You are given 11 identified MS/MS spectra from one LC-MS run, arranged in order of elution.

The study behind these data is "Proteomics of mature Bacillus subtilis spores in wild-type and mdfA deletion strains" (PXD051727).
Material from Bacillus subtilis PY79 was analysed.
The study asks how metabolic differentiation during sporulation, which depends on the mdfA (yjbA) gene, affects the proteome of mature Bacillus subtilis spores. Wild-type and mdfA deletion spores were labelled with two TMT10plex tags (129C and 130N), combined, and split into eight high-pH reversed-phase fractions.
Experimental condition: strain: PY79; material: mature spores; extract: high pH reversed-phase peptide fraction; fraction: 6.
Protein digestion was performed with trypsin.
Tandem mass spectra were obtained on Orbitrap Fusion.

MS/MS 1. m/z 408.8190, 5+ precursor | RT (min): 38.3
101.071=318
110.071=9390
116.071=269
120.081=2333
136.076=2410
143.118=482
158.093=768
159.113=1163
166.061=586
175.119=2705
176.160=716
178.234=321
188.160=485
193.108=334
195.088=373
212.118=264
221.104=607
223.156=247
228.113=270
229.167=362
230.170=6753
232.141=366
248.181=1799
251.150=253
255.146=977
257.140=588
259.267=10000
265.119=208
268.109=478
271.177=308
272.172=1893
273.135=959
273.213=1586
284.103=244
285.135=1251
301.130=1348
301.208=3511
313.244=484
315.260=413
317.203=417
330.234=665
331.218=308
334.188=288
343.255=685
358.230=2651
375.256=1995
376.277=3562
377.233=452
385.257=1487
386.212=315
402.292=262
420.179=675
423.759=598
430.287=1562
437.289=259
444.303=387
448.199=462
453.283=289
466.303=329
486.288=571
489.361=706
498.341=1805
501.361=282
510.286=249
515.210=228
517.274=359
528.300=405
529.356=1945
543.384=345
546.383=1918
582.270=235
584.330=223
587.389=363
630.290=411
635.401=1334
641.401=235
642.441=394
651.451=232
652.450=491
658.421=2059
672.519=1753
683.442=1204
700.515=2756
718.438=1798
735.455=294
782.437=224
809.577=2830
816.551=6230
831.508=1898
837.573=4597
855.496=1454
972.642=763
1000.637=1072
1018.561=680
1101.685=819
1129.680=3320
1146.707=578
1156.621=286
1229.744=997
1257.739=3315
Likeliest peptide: (+229.16)-AGQSVFHYHM(+15.99)HIIPR at M+2, 0.99
Calculated monoisotopic mass: 2037.0570 Da
Fragment assignments: 101.071 [imm(Q)]; 110.071 [imm(H)]; 120.081 [imm(F)]; 136.076 [imm(Y)]; 158.093 [y(1)-17]; 175.119 [y(1)]; 230.170 [tag ion]; 255.146 [y(2)-17]; 272.172 [y(2)]; 273.213 [a(1)]; 301.208 [b(1)]; 330.234 [a(2)]; 358.230 [b(2)]; 385.257 [y(3)]; 448.199 [internal-FHY]; 486.288 [b(3)]; 498.341 [y(4)]; 635.401 [y(5)]; 718.438 [y(6)-64]; 782.437 [y(6)]; 855.496 [y(7)-64]; 1018.561 [y(8)-64]

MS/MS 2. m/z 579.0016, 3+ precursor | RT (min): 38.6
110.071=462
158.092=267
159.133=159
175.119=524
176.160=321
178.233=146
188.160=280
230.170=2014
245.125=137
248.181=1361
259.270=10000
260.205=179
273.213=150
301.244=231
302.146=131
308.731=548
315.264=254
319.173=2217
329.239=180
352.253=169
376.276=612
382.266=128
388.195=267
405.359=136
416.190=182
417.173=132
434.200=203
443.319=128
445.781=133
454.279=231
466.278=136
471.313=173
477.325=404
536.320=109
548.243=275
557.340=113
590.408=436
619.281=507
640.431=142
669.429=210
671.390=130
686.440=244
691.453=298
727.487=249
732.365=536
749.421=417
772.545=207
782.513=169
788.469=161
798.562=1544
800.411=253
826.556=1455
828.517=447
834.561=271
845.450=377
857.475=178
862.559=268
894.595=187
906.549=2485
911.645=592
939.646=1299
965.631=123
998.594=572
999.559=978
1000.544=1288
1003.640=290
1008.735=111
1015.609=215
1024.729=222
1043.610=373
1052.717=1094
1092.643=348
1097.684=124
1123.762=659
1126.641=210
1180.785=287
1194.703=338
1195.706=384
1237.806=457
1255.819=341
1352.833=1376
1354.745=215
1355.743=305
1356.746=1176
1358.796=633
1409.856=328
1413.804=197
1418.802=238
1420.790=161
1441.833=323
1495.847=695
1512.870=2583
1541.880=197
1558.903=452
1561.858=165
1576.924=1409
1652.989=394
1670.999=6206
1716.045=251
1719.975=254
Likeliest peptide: (+229.16)-M(+15.99)K(+229.16)GVILAGGN(+0.98)GSR, 0.90
Calculated monoisotopic mass: 1733.9864 Da
Fragment assignments: 158.092 [y(1)-17]; 175.119 [y(1)]; 230.170 [tag ion]; 245.125 [y(2)-17]; 302.146 [y(3)-17]; 319.173 [y(3)]; 416.190 [y(4)-18]; 417.173 [y(4)-17]; 434.200 [y(4)]; 445.781 [b(4)(2+)]; 548.243 [y(6)]; 619.281 [y(7)]; 671.390 [y(12)-17(2+)]; 727.487 [b(3)-64]; 732.365 [y(8)]; 826.556 [b(4)-64]; 845.450 [y(9)]; 939.646 [b(5)-64]; 1003.640 [b(5)]; 1123.762 [b(7)-64]; 1180.785 [b(8)-64]; 1237.806 [b(9)-64]; 1352.833 [b(10)-64]; 1358.796 [y(12)]; 1409.856 [b(11)-64]

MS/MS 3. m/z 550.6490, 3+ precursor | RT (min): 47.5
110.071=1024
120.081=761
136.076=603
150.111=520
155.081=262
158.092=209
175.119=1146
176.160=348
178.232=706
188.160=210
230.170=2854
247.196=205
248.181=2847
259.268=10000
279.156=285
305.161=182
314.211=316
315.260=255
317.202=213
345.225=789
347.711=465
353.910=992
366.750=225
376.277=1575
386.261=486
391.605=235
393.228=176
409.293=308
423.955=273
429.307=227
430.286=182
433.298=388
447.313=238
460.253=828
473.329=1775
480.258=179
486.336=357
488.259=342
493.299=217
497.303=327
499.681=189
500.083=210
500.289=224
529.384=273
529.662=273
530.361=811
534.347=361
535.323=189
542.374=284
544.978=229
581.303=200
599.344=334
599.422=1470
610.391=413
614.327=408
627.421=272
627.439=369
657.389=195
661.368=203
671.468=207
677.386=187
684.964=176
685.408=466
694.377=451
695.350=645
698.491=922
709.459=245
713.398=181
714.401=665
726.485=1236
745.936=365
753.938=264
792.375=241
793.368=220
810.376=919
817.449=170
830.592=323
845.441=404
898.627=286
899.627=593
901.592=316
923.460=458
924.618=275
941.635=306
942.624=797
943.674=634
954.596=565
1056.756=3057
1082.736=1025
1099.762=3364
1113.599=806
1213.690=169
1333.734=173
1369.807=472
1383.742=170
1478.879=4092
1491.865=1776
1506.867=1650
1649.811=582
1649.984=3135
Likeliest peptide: (+229.16)-RGAIVIDNTSAFR at M+1, 0.90
Calculated monoisotopic mass: 1647.9259 Da
Fragment assignments: 120.081 [imm(F)]; 158.092 [y(1)-17]; 175.119 [y(1)]; 230.170 [tag ion]; 305.161 [y(2)-17]; 314.211 [b(4)(2+)]; 393.228 [y(3)]; 480.258 [y(4)]; 486.336 [a(3)]; 497.303 [b(3)-17]; 581.303 [y(5)]; 599.422 [a(4)]; 610.391 [b(4)-17]; 627.421 [b(4)]; 695.350 [y(6)]; 698.491 [a(5)]; 709.459 [b(5)-17]; 726.485 [b(5)]; 810.376 [y(7)]; 923.460 [y(8)]; 954.596 [b(7)]

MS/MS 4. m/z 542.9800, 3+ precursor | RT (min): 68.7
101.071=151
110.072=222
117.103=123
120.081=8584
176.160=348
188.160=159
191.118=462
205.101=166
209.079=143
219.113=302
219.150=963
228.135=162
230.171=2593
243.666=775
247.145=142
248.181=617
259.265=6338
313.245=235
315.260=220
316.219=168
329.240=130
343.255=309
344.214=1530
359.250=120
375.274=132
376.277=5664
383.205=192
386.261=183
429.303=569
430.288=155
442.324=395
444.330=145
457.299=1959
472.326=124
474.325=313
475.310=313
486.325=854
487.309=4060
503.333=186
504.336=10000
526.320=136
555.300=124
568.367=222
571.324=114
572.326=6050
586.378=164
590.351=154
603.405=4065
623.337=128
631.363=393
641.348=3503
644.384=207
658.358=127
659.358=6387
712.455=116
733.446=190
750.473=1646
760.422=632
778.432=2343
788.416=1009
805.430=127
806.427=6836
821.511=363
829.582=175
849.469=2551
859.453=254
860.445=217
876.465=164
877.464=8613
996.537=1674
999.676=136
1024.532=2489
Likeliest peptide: (+229.16)-NLN(+0.98)SFAFVQK(+229.16), 0.99
Calculated monoisotopic mass: 1625.9183 Da
Fragment assignments: 101.071 [imm(Q)]; 120.081 [imm(F)]; 191.118 [internal-FA-28]; 219.113 [internal-FA]; 219.150 [internal-FV-28]; 228.135 [internal-VQ]; 230.171 [tag ion]; 247.145 [internal-FV]; 316.219 [a(1)]; 344.214 [b(1)]; 359.250 [y(1)-17]; 376.277 [y(1)]; 429.303 [a(2)]; 457.299 [b(2)]; 486.325 [y(2)-18]; 487.309 [y(2)-17]; 504.336 [y(2)]; 555.300 [b(3)-17]; 572.326 [b(3)]; 586.378 [y(3)-17]; 603.405 [y(3)]; 631.363 [a(4)]; 641.348 [b(4)-18]; 659.358 [b(4)]; 733.446 [y(4)-17]; 750.473 [y(4)]; 778.432 [a(5)]; 788.416 [b(5)-18]; 806.427 [b(5)]; 821.511 [y(5)]; 849.469 [a(6)]; 859.453 [b(6)-18]; 860.445 [b(6)-17]; 877.464 [b(6)]; 996.537 [a(7)]; 1024.532 [b(7)]

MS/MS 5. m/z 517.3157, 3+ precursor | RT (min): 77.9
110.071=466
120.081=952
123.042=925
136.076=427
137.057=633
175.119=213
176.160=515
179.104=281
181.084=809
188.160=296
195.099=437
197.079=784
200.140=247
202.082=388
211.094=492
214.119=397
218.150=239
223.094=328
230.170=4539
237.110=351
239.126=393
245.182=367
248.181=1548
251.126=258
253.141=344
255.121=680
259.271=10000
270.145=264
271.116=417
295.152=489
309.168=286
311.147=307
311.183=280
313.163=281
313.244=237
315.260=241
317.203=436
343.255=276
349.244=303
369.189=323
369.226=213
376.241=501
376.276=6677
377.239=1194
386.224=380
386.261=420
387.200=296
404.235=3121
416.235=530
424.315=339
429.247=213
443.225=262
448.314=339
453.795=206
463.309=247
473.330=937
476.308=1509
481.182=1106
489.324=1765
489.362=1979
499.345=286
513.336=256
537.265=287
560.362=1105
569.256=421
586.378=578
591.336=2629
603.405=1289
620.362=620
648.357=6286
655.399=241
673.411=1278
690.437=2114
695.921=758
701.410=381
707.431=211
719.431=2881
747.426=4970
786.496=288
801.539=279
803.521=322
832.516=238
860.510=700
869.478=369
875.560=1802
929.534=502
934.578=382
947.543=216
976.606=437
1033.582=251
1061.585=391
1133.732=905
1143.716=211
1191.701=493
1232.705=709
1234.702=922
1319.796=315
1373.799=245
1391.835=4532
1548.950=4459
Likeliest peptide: (+229.16)-FVN(+0.98)GVLSNIK(+229.16), 0.99
Calculated monoisotopic mass: 1548.9281 Da
Fragment assignments: 120.081 [imm(F)]; 230.170 [tag ion]; 245.182 [y(2)(2+)]; 349.244 [a(1)]; 376.276 [y(1)]; 377.239 [b(1)]; 448.314 [a(2)]; 476.308 [b(2)]; 489.362 [y(2)]; 586.378 [y(3)-17]; 591.336 [b(3)]; 603.405 [y(3)]; 620.362 [a(4)]; 648.357 [b(4)]; 673.411 [y(4)-17]; 690.437 [y(4)]; 719.431 [a(5)]; 747.426 [b(5)]; 786.496 [y(5)-17]; 803.521 [y(5)]; 832.516 [a(6)]; 860.510 [b(6)]; 929.534 [b(7)-18]; 947.543 [b(7)]; 1061.585 [b(8)]

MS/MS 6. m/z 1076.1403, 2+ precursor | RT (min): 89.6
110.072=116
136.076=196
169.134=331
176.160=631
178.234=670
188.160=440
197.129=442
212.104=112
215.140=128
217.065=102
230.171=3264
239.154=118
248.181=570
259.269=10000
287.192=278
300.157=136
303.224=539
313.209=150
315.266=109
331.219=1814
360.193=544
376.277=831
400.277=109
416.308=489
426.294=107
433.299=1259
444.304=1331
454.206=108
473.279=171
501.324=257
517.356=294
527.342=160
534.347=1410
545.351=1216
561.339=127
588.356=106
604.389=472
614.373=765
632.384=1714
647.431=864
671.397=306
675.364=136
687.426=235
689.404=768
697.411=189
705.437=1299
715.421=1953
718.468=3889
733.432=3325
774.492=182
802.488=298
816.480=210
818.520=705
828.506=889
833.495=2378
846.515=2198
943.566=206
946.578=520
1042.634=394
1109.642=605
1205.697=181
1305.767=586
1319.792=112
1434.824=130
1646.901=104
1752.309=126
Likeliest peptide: (+229.16)-TLTSTLPVYLN(+0.98)ALTGK(+229.16), 0.99
Calculated monoisotopic mass: 2150.2604 Da
Fragment assignments: 136.076 [imm(Y)]; 169.134 [internal-PV-28]; 197.129 [internal-PV]; 215.140 [internal-LT]; 230.171 [tag ion]; 300.157 [internal-LN(+0.98)A]; 303.224 [a(1)]; 331.219 [b(1)]; 360.193 [internal-PVY]; 376.277 [y(1)]; 416.308 [a(2)]; 426.294 [b(2)-18]; 433.299 [y(2)]; 444.304 [b(2)]; 473.279 [internal-LPVY]; 517.356 [a(3)]; 527.342 [b(3)-18]; 534.347 [y(3)]; 545.351 [b(3)]; 604.389 [a(4)]; 614.373 [b(4)-18]; 632.384 [b(4)]; 647.431 [y(4)]; 705.437 [a(5)]; 715.421 [b(5)-18]; 718.468 [y(5)]; 733.432 [b(5)]; 818.520 [a(6)]; 828.506 [b(6)-18]; 833.495 [y(6)]; 846.515 [b(6)]; 943.566 [b(7)]; 946.578 [y(7)]; 1042.634 [b(8)]; 1109.642 [y(8)]; 1205.697 [b(9)]; 1305.767 [y(10)]

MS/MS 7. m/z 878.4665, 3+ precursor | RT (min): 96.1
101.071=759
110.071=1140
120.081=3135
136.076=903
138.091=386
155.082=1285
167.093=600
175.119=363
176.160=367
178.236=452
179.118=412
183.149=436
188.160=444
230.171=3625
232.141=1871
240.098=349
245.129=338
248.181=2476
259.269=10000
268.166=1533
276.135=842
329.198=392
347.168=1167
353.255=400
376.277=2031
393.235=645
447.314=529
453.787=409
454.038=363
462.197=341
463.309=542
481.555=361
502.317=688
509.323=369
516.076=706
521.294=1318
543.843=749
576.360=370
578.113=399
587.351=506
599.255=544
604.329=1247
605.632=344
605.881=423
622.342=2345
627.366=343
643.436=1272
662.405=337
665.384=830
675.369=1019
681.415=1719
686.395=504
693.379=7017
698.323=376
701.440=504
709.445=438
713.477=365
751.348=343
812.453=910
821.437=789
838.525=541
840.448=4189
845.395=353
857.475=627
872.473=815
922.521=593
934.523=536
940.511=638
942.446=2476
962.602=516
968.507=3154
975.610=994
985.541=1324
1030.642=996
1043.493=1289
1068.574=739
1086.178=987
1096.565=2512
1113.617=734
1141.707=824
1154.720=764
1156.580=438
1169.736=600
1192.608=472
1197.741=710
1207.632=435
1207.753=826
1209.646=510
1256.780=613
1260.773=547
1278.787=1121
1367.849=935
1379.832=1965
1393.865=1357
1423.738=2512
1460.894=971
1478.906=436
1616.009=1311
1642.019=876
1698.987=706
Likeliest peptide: (+229.16)-YQTAFQQIPGLITPFVHDDGR at M+1, 0.99
Calculated monoisotopic mass: 2631.3648 Da
Fragment assignments: 101.071 [imm(Q)]; 110.071 [imm(H)]; 120.081 [imm(F)]; 136.076 [imm(Y)]; 175.119 [y(1)]; 230.171 [tag ion]; 232.141 [y(2)]; 268.166 [internal-IPG]; 347.168 [y(3)]; 393.235 [b(1)]; 462.197 [y(4)]; 521.294 [b(2)]; 599.255 [y(5)]; 604.329 [b(3)-18]; 622.342 [b(3)]; 665.384 [a(4)]; 675.369 [b(4)-18]; 693.379 [b(4)]; 698.323 [y(6)]; 812.453 [a(5)]; 840.448 [b(5)]; 845.395 [y(7)]; 940.511 [a(6)]; 942.446 [y(8)]; 968.507 [b(6)]; 1043.493 [y(9)]; 1068.574 [a(7)]; 1096.565 [b(7)]; 1156.580 [y(10)]; 1209.646 [b(8)]; 1423.738 [y(13)]

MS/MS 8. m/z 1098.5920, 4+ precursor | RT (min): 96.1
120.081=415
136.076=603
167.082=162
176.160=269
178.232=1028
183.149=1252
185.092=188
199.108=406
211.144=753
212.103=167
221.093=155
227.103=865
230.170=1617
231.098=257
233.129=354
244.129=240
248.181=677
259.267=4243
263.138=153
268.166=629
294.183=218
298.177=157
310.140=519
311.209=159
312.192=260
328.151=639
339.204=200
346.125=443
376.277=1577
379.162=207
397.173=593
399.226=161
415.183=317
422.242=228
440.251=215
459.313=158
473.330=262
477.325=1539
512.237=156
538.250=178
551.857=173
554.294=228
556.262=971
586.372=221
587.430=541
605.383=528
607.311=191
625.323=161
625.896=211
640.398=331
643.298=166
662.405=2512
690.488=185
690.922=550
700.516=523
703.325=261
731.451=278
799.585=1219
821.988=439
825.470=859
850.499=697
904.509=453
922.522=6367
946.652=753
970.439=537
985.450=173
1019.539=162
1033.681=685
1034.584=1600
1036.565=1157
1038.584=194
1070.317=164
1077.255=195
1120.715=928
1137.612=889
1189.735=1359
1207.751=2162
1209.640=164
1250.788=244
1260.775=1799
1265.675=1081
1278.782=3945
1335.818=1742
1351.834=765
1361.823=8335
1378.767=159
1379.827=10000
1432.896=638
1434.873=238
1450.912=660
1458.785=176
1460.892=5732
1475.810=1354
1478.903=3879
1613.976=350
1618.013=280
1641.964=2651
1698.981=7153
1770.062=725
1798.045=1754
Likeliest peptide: (+229.16)-K(+229.16)IVFSSSATVYGVPETSPITEDFPLGATNPYGQTK(+229.16) at M+2, 0.99
Calculated monoisotopic mass: 4388.3400 Da
Fragment assignments: 120.081 [imm(F)]; 136.076 [imm(Y)]; 167.082 [internal-SP-18]; 183.149 [internal-PI-28]; 185.092 [internal-SP]; 199.108 [internal-PE-28]; 211.144 [internal-PI]; 212.103 [internal-NP]; 221.093 [internal-YG]; 227.103 [internal-PE]; 230.170 [tag ion]; 231.098 [internal-ET]; 263.138 [internal-VY]; 268.166 [internal-PLG]; 294.183 [internal-PIT-18]; 298.177 [internal-SPI]; 310.140 [internal-PET-18]; 312.192 [internal-PIT]; 328.151 [internal-PET]; 339.204 [internal-PLGA]; 346.125 [internal-TED]; 376.277 [y(1)]; 399.226 [internal-TSPI]; 415.183 [internal-PETS]; 440.251 [internal-PLGAT]; 459.313 [y(2)-18]; 477.325 [y(2)]; 512.237 [internal-PETSP]; 551.857 [b(6)-18(2+)]; 554.294 [internal-PLGATN]; 556.262 [internal-PITED]; 587.430 [b(1)]; 605.383 [y(3)]; 625.323 [internal-PETSPI]; 662.405 [y(4)]; 700.516 [b(2)]; 799.585 [b(3)]; 825.470 [y(5)]; 904.509 [y(6)-18]; 922.522 [y(6)]; 946.652 [b(4)]; 1019.539 [y(7)-17]; 1033.681 [b(5)]; 1036.565 [y(7)]; 1120.715 [b(6)]; 1137.612 [y(8)]; 1189.735 [b(7)-18]; 1207.751 [b(7)]; 1250.788 [a(8)]; 1260.775 [b(8)-18]; 1265.675 [y(10)]; 1278.782 [b(8)]; 1351.834 [a(9)]; 1361.823 [b(9)-18]; 1378.767 [y(11)]; 1379.827 [b(9)]; 1450.912 [a(10)]; 1458.785 [y(12)-17]; 1460.892 [b(10)-18]; 1475.810 [y(12)]; 1478.903 [b(10)]; 1613.976 [a(11)]; 1641.964 [b(11)]; 1698.981 [b(12)]; 1770.062 [a(13)]; 1798.045 [b(13)]

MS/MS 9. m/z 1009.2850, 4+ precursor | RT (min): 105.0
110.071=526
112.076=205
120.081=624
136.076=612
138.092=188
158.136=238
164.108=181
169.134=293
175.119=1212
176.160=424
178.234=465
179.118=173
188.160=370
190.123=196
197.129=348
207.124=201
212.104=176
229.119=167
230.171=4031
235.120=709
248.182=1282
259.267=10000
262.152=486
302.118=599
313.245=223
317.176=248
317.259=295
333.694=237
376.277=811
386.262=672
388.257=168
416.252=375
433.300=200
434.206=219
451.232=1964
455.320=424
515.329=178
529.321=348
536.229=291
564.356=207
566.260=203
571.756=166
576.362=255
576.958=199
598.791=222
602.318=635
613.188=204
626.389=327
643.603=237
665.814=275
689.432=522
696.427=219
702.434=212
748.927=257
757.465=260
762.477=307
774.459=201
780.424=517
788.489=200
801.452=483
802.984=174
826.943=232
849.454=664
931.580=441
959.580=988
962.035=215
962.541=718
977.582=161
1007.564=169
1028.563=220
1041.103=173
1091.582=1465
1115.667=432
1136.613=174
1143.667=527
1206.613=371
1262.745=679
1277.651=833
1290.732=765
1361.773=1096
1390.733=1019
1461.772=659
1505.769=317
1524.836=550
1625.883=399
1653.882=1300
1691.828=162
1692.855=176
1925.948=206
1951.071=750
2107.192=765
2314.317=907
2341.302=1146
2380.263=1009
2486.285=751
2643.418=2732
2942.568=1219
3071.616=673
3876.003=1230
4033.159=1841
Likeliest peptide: (+229.16)-WGEK(+229.16)PSFAYEPK(+229.16)PHWDIADELGILDFER at M+1, 0.99
Calculated monoisotopic mass: 4032.1030 Da
Fragment assignments: 110.071 [imm(H)]; 120.081 [imm(F)]; 136.076 [imm(Y)]; 175.119 [y(1)]; 230.171 [tag ion]; 388.257 [a(1)]; 416.252 [b(1)]; 434.206 [y(3)-17]; 451.232 [y(3)]; 536.229 [internal-PHWD]; 566.260 [y(4)]; 602.318 [b(3)]; 689.432 [internal-PK(+229.16)PH]; 849.454 [y(7)]; 931.580 [a(4)]; 959.580 [b(4)]; 962.541 [y(8)]; 1091.582 [y(9)]; 1115.667 [a(6)]; 1143.667 [b(6)]; 1206.613 [y(10)]; 1262.745 [a(7)]; 1277.651 [y(11)]; 1290.732 [b(7)]; 1361.773 [b(8)]; 1390.733 [y(12)]; 1505.769 [y(13)]; 1524.836 [b(9)]; 1625.883 [a(10)]; 1653.882 [b(10)]; 1691.828 [y(14)]; 1925.948 [y(16)]; 2380.263 [y(18)]; 2643.418 [b(16)]; 2942.568 [b(19)]; 3071.616 [b(20)]; 4033.159 [prec]

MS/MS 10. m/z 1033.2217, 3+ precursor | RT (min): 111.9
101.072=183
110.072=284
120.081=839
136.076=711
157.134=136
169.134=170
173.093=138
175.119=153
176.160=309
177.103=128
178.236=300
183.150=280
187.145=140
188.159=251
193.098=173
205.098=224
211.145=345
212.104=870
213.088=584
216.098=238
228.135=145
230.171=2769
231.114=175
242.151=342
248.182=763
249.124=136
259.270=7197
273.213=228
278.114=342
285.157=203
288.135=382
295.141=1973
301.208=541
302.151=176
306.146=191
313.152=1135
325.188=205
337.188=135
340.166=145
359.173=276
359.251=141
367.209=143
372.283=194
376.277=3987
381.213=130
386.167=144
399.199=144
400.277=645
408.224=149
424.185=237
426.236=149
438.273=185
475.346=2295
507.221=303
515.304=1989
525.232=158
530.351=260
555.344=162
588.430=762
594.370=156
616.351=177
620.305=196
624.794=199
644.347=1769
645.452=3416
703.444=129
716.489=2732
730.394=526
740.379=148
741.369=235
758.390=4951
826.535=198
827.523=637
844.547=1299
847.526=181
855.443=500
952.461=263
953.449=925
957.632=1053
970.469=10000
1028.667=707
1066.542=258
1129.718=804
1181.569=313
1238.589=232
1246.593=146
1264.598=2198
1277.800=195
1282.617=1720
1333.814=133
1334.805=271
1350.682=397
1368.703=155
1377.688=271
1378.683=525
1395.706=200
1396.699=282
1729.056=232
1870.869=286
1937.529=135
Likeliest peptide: (+229.16)-AVDENPDPNTIFGYGFTALQAGLVK(+229.16) at M+2, 0.99
Calculated monoisotopic mass: 3094.6381 Da
Fragment assignments: 101.072 [imm(Q)]; 120.081 [imm(F)]; 136.076 [imm(Y)]; 173.093 [internal-TA]; 177.103 [internal-FG-28]; 205.098 [internal-FG]; 212.104 [internal-NP]; 213.088 [internal-PD]; 216.098 [internal-NT]; 230.171 [tag ion]; 231.114 [internal-FT-18]; 242.151 [internal-LQ]; 249.124 [internal-FT]; 273.213 [a(1)]; 278.114 [internal-GYG]; 288.135 [internal-GFT-18]; 295.141 [internal-PNT-18]; 301.208 [b(1)]; 306.146 [internal-GFT]; 313.152 [internal-PNT]; 359.251 [y(1)-17]; 372.283 [a(2)]; 376.277 [y(1)]; 400.277 [b(2)]; 424.185 [internal-NPDP]; 426.236 [internal-PNTI]; 475.346 [y(2)]; 515.304 [b(3)]; 525.232 [internal-PDPNT]; 588.430 [y(3)]; 616.351 [a(4)]; 644.347 [b(4)]; 645.452 [y(4)]; 716.489 [y(5)]; 730.394 [a(5)]; 740.379 [b(5)-18]; 741.369 [b(5)-17]; 758.390 [b(5)]; 827.523 [y(6)-17]; 844.547 [y(6)]; 855.443 [b(6)]; 952.461 [b(7)-18]; 953.449 [b(7)-17]; 957.632 [y(7)]; 970.469 [b(7)]; 1028.667 [y(8)]; 1129.718 [y(9)]; 1181.569 [b(9)]; 1264.598 [b(10)-18]; 1282.617 [b(10)]; 1333.814 [y(11)]; 1377.688 [b(11)-18]; 1378.683 [b(11)-17]; 1395.706 [b(11)]; 1396.699 [b(11) 13C]

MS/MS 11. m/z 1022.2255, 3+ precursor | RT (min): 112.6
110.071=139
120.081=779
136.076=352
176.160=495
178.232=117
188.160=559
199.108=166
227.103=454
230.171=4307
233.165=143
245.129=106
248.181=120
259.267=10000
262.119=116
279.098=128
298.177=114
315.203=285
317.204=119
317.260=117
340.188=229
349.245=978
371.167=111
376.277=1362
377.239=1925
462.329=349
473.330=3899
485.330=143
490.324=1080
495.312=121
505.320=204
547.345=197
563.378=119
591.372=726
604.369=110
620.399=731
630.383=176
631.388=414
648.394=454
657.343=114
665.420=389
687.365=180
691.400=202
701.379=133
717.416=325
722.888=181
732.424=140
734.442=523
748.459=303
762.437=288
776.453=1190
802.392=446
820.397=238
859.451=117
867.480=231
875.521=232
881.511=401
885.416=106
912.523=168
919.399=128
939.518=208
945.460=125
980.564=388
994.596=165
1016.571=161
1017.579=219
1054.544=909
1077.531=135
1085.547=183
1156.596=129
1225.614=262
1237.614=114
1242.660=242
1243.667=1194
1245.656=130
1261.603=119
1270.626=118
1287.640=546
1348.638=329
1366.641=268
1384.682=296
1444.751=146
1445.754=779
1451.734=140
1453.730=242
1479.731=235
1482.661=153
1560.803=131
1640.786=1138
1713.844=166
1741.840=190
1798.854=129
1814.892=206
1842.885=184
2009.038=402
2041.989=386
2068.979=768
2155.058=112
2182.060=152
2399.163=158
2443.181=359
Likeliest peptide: (+229.16)-ARDDDFAATSSLIQNLQLLAWEK(+229.16) at M+1, 0.85 or something unlisted, 0.15
Calculated monoisotopic mass: 3062.6442 Da
Fragment assignments: 120.081 [imm(F)]; 230.171 [tag ion]; 376.277 [y(1)]; 505.320 [y(2)]; 687.365 [b(4)]; 691.400 [y(3)]; 762.437 [y(4)]; 802.392 [b(5)]; 875.521 [y(5)]; 1261.603 [b(10)-18]; 1348.638 [b(11)-18]; 1366.641 [b(11)]; 1451.734 [a(12)]; 1479.731 [b(12)]